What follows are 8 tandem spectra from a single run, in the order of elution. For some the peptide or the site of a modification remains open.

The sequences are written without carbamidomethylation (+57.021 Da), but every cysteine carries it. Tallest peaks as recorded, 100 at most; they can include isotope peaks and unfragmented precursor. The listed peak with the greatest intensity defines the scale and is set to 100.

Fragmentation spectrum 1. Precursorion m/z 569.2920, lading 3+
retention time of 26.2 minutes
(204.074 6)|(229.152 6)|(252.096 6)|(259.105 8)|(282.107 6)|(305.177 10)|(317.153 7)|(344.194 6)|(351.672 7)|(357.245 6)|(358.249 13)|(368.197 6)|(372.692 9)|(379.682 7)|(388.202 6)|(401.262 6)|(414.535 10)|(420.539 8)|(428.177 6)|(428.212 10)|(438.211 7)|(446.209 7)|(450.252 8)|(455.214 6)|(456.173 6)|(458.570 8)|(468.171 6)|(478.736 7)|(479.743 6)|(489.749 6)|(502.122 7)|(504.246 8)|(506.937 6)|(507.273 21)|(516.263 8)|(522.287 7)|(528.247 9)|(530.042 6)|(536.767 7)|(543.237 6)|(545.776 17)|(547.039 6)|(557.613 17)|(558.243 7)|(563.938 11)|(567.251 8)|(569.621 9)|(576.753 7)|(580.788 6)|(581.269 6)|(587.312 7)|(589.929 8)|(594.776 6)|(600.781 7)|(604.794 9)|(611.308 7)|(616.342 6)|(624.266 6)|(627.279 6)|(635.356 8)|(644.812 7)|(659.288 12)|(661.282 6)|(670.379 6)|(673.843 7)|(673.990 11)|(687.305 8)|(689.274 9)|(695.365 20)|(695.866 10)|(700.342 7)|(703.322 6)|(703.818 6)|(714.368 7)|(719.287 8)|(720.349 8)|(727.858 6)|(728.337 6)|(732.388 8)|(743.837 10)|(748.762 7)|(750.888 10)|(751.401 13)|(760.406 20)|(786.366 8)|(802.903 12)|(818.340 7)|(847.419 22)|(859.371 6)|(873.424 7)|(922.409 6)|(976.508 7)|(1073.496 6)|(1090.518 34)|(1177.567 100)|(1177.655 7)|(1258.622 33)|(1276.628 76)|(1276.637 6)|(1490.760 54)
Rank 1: TNTLVSDKDNEALTGK (prob. 0.99)
Assignments: [(305.177, "y3 +TGK"), (732.388, "y7"), (847.419, "y8 +D"), (1090.518, "y10 +DK"), (545.776, "y10^2+"), (1177.567, "y11 +S"), (1276.637, "y12 +V"), (695.365, "y13^2+ +L"), (1490.760, "y14 +T"), (802.903, "y15^2+ +N"), (616.342, "b6"), (644.812, "b12^2+"), (714.368, "y7-H2O"), (1073.496, "y10-NH3"), (536.767, "y10-H2O^2+"), (1258.622, "y12-H2O"), (478.736, "b9-H2O^2+"), (600.781, "b11-NH3^2+"), (428.212, "NEAL internal"), (695.866, "y13^2+ isotope")]

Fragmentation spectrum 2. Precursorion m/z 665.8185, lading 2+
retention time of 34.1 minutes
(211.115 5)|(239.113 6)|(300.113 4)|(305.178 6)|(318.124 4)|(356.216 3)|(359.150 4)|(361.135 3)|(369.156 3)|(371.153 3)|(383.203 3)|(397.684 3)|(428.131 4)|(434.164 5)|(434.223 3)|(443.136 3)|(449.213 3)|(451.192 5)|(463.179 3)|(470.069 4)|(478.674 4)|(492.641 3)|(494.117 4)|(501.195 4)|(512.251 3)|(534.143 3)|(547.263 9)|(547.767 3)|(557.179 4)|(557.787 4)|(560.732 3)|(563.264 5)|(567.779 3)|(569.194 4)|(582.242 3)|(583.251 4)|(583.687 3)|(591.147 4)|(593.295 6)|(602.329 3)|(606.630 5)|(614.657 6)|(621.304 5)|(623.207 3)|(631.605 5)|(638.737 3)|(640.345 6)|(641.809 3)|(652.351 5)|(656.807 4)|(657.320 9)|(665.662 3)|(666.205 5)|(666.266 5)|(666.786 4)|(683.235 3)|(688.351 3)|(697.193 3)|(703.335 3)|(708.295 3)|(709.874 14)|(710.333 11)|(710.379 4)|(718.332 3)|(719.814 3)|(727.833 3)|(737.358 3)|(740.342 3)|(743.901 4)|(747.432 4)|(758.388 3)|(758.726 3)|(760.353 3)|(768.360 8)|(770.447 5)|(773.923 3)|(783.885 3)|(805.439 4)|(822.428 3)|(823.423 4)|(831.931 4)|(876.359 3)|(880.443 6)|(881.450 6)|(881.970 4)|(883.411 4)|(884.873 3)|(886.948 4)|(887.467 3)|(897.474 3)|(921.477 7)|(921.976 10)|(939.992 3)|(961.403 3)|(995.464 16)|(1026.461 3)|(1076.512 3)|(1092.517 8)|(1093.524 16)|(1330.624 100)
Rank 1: (-17.03)-QQPNGIFEETGK (prob. 0.90)
Assignments: [(305.178, "y3 +TGK"), (434.223, "y4 +E"), (563.264, "y5 +E"), (710.333, "y6 +F"), (823.423, "y7 +I"), (880.443, "y8 +G"), (451.192, "b4"), (621.304, "b6 +GI"), (768.360, "b7 +F"), (1026.461, "b9 +EE"), (434.164, "b4-NH3"), (656.807, "precursor-H2O^2+"), (1330.624, "precursor"), (881.450, "y8 isotope")]

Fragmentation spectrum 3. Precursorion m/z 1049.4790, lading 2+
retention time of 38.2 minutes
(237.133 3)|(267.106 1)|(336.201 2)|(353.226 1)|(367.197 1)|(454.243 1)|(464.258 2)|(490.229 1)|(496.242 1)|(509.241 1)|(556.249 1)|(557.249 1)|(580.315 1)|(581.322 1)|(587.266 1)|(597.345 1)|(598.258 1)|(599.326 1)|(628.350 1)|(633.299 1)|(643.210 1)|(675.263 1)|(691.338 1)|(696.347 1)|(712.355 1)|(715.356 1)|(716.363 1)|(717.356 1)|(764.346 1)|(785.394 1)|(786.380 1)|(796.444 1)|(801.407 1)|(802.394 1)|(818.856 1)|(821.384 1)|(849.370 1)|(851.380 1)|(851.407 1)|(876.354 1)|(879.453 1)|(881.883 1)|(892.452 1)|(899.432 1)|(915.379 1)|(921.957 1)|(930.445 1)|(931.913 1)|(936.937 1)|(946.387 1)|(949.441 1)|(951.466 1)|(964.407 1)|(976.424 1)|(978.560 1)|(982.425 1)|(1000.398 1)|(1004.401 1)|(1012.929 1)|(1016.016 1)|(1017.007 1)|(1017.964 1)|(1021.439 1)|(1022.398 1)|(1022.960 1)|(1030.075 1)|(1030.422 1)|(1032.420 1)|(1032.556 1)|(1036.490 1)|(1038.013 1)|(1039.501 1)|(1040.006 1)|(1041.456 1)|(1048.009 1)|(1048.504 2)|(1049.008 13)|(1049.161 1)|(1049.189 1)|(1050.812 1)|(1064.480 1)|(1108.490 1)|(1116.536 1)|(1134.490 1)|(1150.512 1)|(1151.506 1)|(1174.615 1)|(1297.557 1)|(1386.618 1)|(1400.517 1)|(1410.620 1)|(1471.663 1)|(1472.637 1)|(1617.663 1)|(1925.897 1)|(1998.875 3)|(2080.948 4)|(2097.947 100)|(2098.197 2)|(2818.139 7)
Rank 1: VHVQYSSFSVDSEHEGYK (prob. 0.90)
Assignments: [(367.197, "y3 +GYK"), (496.242, "y4 +E"), (633.299, "y5 +H"), (849.370, "y7 +SE"), (964.407, "y8 +D"), (1150.512, "y10 +SV"), (1297.557, "y11 +F"), (881.883, "y15^2+"), (1998.875, "y17 +HV"), (237.133, "b2 +VH"), (336.201, "b3 +V"), (464.258, "b4 +Q"), (976.424, "b17^2+"), (946.387, "y8-H2O"), (1617.663, "y14-NH3"), (696.347, "b6-H2O"), (930.445, "b8-H2O"), (509.241, "b9-H2O^2+"), (1116.536, "b10-H2O"), (2097.947, "precursor"), (1151.506, "y10 isotope")]

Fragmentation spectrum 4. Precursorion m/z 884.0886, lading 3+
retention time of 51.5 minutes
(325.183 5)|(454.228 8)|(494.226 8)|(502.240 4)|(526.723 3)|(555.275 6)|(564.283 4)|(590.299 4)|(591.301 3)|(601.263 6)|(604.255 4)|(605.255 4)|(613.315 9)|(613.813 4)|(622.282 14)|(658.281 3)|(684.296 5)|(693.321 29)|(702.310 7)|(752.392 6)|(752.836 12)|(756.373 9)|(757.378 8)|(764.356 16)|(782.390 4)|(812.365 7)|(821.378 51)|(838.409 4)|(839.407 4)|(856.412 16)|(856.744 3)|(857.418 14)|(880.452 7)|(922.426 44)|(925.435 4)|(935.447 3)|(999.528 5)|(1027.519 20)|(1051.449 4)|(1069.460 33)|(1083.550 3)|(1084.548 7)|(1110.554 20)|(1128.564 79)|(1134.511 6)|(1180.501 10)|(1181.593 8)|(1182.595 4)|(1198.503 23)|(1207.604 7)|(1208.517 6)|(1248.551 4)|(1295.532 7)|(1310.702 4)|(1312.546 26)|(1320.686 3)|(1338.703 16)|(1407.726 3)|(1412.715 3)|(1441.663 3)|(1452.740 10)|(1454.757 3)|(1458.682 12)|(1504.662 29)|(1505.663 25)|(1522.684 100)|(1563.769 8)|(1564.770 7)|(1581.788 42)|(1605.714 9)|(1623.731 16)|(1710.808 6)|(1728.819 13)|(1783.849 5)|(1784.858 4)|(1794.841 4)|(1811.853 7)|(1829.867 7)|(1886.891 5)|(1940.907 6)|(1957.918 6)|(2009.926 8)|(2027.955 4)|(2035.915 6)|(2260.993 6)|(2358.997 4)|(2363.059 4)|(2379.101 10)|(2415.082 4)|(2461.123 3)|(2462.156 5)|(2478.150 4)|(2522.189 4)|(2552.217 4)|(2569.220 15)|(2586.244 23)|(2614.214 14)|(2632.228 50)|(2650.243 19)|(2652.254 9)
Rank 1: ATVTELHQFTPLNEM(+15.99)TGAAQM(+15.99)EAK (prob. 0.99)
Assignments: [(494.226, "y4"), (622.282, "y5 +Q"), (693.321, "y6 +A"), (764.356, "y7 +A"), (821.378, "y8 +G"), (922.426, "y9 +T"), (1069.460, "y10 +M(+15.99)"), (1198.503, "y11 +E"), (1312.546, "y12 +N"), (1522.684, "y14 +PL"), (1623.731, "y15 +T"), (812.365, "y15^2+"), (2035.915, "y18 +HQF"), (2379.101, "y21 +TEL"), (2478.150, "y22 +V"), (752.392, "b7"), (880.452, "b8 +Q"), (1027.519, "b9 +F"), (1128.564, "b10 +T"), (613.315, "b11^2+ +P"), (1338.703, "b12 +L"), (1452.740, "b13 +N"), (1581.788, "b14 +E"), (1728.819, "b15 +M(+15.99)"), (1829.867, "b16 +T"), (1886.891, "b17 +G"), (1957.918, "b18 +A"), (605.255, "y5-NH3"), (757.378, "y8-CH4SO"), (1051.449, "y10-H2O"), (526.723, "y10-NH3^2+"), (1134.511, "y11-CH4SO"), (1180.501, "y11-H2O"), (1248.551, "y12-CH4SO"), (1458.682, "y14-CH4SO"), (1504.662, "y14-H2O"), (752.836, "y14-H2O^2+"), (1605.714, "y15-H2O"), (2260.993, "y20-NH3"), (2461.123, "y22-NH3"), (1110.554, "b10-H2O"), (1207.604, "b11-H2O"), (1320.686, "b12-H2O"), (1563.769, "b14-H2O"), (782.390, "b14-H2O^2+"), (1710.808, "b15-H2O"), (1811.853, "b16-H2O"), (1940.907, "b18-NH3"), (2415.082, "b22-H2O"), (999.528, "a9"), (1310.702, "a12"), (2650.243, "precursor"), (454.228, "PLNE internal"), (601.263, "PLNEM(+15.99) internal"), (702.310, "PLNEM(+15.99)T internal"), (613.813, "b11^2+ isotope"), (1505.663, "y14-H2O isotope"), (1564.770, "b14-H2O isotope")]

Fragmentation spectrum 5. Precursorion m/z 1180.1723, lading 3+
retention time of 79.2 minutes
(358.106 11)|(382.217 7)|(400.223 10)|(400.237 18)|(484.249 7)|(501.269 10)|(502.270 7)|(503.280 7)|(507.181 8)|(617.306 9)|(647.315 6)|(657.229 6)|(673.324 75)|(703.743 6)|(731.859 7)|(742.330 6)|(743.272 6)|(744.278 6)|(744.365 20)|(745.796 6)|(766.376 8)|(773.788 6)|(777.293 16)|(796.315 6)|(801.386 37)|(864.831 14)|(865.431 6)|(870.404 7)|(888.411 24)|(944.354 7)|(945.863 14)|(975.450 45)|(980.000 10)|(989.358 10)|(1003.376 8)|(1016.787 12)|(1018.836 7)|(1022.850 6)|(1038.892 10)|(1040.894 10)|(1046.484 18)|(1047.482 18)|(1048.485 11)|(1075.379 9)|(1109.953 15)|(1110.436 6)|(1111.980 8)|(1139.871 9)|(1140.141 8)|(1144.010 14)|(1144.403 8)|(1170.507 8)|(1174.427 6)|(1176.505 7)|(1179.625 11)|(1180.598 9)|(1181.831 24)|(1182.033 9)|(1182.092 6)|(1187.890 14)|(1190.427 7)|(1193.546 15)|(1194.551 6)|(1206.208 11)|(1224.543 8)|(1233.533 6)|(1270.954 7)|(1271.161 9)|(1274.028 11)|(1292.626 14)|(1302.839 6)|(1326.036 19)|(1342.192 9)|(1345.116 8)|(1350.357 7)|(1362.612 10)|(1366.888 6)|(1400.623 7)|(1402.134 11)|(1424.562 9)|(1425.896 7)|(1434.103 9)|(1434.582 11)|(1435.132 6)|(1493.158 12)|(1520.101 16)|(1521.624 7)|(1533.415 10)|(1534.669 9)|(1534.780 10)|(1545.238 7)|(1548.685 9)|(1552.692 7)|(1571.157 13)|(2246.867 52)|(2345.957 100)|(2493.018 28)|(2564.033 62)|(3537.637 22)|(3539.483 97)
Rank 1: HDTGCTAGSGMDSM(+15.99)GVFYDAGLVFASSGAGDTPQR (prob. 0.95)
Assignments: [(400.237, "y3 +PQR"), (501.269, "y4 +T"), (673.324, "y6 +GD"), (744.365, "y7 +A"), (801.386, "y8 +G"), (888.411, "y9 +S"), (975.450, "y10 +S"), (1046.484, "y11 +A"), (1193.546, "y12 +F"), (1292.626, "y13 +V"), (731.859, "y15^2+ +GL"), (743.272, "b7"), (944.354, "b10 +GSG"), (1075.379, "b11 +M"), (1190.427, "b12 +D"), (945.863, "b18^2+"), (1003.376, "b19^2+ +D"), (1038.892, "b20^2+ +A"), (2246.867, "b22 +GL"), (2345.957, "b23 +V"), (2493.018, "b24 +F"), (2564.033, "b25 +A"), (1326.036, "b26^2+ +S"), (484.249, "y4-NH3"), (870.404, "y9-H2O"), (1176.505, "y12-NH3"), (703.743, "b14-H2O^2+"), (1424.562, "b29-H2O^2+"), (1047.482, "y11 isotope"), (1048.485, "y11 2nd isotope"), (1194.551, "y12 isotope")]

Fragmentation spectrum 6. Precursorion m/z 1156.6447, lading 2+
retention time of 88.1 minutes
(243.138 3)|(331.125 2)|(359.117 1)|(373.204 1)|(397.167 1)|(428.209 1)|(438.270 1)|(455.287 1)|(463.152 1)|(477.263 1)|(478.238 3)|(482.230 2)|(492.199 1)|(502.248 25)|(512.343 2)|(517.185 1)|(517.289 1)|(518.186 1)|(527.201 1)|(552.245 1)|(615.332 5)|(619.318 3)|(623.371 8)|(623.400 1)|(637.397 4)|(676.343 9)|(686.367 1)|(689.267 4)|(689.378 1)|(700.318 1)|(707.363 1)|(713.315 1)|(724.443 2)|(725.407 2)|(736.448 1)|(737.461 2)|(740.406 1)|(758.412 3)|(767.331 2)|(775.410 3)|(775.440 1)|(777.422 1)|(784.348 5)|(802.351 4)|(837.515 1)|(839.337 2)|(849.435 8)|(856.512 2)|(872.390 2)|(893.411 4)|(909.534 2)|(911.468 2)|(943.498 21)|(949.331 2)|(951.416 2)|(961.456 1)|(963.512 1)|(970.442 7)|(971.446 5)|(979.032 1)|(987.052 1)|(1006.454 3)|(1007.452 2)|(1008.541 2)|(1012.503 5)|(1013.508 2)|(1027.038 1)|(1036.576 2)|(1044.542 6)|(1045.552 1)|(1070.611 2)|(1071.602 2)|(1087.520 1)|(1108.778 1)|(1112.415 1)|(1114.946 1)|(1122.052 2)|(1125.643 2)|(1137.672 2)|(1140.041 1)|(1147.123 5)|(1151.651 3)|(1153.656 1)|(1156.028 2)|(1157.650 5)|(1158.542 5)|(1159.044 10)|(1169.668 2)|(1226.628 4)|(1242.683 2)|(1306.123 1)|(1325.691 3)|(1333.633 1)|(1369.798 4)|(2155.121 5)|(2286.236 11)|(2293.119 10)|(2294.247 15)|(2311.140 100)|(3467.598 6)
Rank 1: ELVLLSVTNTVVTPAVGPM(+15.99)ISR (prob. 0.90)
Assignments: [(619.318, "y5"), (676.343, "y6 +G"), (775.410, "y7 +V"), (943.498, "y9 +PA"), (1044.542, "y10 +T"), (1242.683, "y12 +VV"), (243.138, "b2 +EL"), (455.287, "b4 +VL"), (1070.611, "b10"), (1169.668, "b11 +V"), (1369.798, "b13 +VT"), (637.397, "b6-H2O"), (736.448, "b7-H2O"), (837.515, "b8-H2O"), (1151.651, "b11-H2O"), (1045.552, "y10 isotope")]
Probably mixed in: ASGNGEATLSVVTLYYALPEEK/2 at m/z 1156.58, with y4 502.248, y5 615.332, y6 686.367, y7 849.435, y10 1226.628, y11 1325.691

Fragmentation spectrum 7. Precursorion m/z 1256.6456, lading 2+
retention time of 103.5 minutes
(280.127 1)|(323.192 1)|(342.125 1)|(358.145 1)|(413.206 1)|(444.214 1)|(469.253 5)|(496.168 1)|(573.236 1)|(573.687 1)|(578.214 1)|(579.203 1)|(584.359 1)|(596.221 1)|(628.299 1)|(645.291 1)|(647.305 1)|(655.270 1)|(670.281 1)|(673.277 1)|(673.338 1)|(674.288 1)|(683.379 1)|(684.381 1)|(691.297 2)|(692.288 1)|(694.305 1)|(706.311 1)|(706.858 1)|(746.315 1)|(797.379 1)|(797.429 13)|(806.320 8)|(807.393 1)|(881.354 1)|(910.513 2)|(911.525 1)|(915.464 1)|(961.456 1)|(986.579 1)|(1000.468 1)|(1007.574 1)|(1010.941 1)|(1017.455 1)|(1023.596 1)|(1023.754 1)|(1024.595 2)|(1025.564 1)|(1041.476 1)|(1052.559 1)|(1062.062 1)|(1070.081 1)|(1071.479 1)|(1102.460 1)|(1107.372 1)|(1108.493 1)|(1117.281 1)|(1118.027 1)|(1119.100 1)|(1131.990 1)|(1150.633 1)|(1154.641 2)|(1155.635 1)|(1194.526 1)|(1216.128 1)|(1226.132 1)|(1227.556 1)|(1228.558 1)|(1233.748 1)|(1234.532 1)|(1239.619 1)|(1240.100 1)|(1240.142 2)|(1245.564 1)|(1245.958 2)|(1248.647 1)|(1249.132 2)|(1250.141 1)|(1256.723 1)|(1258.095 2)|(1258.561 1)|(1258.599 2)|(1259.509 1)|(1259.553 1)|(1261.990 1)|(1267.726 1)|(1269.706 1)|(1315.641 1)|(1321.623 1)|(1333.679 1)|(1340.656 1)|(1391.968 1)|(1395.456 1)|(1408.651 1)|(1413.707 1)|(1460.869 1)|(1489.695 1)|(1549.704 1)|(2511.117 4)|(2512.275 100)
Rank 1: EM(+15.99)VSDLDPLTQLMLINTIFFR (prob. 0.90)
Assignments: [(469.253, "y3 +FFR"), (683.379, "y5 +TI"), (797.429, "y6 +N"), (910.513, "y7 +I"), (1023.596, "y8 +L"), (1154.641, "y9 +M"), (1267.726, "y10 +L"), (1025.564, "y17^2+"), (578.214, "b5"), (691.297, "b6 +L"), (806.320, "b7 +D"), (1245.564, "b11"), (1489.695, "b13 +LM"), (358.145, "b3-H2O"), (673.277, "b6-H2O"), (1227.556, "b11-H2O"), (1340.656, "b12-H2O"), (2512.275, "precursor"), (911.525, "y7 isotope"), (1024.595, "y8 isotope"), (1155.635, "y9 isotope"), (1228.558, "b11-H2O isotope")]

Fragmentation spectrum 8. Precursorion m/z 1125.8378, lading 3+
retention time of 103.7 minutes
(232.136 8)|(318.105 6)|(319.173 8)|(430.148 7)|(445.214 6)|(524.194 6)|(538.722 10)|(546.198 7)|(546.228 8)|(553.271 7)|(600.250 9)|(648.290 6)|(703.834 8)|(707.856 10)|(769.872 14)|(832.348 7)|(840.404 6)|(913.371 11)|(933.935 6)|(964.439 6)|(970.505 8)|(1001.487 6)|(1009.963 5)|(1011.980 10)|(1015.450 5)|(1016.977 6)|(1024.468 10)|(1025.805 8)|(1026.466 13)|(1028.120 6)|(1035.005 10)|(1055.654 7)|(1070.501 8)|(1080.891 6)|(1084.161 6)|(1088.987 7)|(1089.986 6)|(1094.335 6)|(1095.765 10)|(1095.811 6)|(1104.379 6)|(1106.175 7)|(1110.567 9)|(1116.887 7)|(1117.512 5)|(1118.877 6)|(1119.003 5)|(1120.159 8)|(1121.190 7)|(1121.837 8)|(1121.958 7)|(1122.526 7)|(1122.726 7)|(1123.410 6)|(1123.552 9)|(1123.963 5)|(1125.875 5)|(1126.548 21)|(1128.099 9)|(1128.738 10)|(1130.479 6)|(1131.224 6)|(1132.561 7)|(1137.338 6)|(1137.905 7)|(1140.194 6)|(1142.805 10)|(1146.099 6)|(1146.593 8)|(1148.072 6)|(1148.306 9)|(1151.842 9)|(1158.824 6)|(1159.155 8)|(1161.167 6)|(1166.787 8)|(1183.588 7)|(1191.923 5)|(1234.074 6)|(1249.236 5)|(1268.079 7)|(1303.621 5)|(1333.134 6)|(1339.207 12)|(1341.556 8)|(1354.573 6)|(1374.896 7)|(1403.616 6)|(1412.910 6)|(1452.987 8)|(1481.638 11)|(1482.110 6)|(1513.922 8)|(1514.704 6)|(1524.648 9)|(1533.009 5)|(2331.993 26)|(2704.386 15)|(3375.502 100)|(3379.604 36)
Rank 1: TILSPDTDHCVSVLCQGYESSLAECSFSGR (prob. 0.60); alternatively something else (prob. 0.40)
Assignments: [(232.136, "y2 +GR"), (319.173, "y3 +S"), (553.271, "y5 +SF"), (913.371, "y8 +AEC"), (1026.466, "y9 +L"), (1524.648, "y27^2+"), (769.872, "b14^2+"), (933.935, "b17-NH3^2+"), (1015.450, "b18-NH3^2+"), (2331.993, "b21-H2O"), (1403.616, "b25-NH3^2+"), (1120.159, "precursor-NH3^3+"), (3375.502, "precursor")]

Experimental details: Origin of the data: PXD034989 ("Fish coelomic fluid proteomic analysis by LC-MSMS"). Proteins were cut into peptides with trypsin. Measurements were performed with timsTOF Pro as the instrument.